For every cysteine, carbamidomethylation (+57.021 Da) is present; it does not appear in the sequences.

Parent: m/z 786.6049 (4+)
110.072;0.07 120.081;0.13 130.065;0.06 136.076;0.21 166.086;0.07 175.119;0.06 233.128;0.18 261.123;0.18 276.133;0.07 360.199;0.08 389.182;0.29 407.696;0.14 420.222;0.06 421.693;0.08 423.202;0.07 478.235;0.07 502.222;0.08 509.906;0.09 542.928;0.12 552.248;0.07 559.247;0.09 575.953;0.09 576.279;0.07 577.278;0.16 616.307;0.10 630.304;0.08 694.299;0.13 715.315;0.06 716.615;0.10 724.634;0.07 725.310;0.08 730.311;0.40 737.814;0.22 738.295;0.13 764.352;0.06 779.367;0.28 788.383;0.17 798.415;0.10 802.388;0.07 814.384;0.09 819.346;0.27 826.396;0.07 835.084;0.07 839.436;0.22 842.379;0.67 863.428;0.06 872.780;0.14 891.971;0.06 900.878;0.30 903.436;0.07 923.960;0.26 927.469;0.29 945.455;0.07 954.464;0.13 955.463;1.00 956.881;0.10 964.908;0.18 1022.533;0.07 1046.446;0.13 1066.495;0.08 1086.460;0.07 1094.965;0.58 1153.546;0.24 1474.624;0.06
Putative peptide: TREDGPWIPYQYYSGSCEN[+0.9840]TYSKANR
Confidence in the match: near certain, 99%
Other candidates: nothing close
Molecular formula: C137H195N37O47S; Calculated monoisotopic mass: 3142.3727 Da; Explained intensity: 63%; Bonds covered: 14 of 25; Species: Homo sapiens; Neutral mass: 3142.390 Da
Labelled peaks: {"immonium Y": 136.076, "y1": 175.119, "internal PY-CO": 233.128, "internal PY": 261.123, "y3": 360.199, "internal PYQ": 389.182, "y7 2+": 420.222, "b7 2+": 421.693, "b8 2+": 478.235, "b4": 502.222, "internal PYQY": 552.248, "b5": 559.247, "y12 2+": 694.299, "y18 3+": 730.311, "y13 2+": 737.814, "a7": 814.384, "y14 2+": 819.346, "y7": 839.436, "b7": 842.379, "y15 2+": 900.878, "a8": 927.469, "y8": 954.464, "b8": 955.463, "y16 2+": 964.908, "y17 2+": 1046.446, "b18-H2O 2+": 1086.460, "y18 2+": 1094.965, "y13": 1474.624}

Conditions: This one is from Homo sapiens. Experimental condition: material: FFPE prostate tissue; extract: whole cell protein extract; method: super-SILAC spike-in, SAX fractionation, Q Exactive. Protease used: trypsin. Ions fragmented via HCD.